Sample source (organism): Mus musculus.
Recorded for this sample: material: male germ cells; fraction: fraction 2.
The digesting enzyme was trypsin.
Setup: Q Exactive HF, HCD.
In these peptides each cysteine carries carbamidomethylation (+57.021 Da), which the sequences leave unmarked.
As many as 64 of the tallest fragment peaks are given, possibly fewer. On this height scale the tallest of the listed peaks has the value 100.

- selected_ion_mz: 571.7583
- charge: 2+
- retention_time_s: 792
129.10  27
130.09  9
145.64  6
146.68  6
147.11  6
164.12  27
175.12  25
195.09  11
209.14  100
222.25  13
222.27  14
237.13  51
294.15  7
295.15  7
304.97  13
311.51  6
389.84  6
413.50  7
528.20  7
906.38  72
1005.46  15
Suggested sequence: HVSCSPYHR
Probability correct: 0.90
Theoretical neutral mass: 1141.5087 Da
Mass error: -5.8 ppm
Explained intensity: 62%
Bonds covered: 3 of 8
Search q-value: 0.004
Protein match: Doublesex- and mab-3-related transcription factor B1 (Dmrtb1, A2A9I7)
Taxon: Mus musculus
Neutral mass: 1141.502 Da
Peak annotations: y1+ = 175.12 | a2+ = 209.14 | b2+ = 237.13 | y2-NH3+ = 295.15 | y7+ = 906.38 | y8+ = 1005.46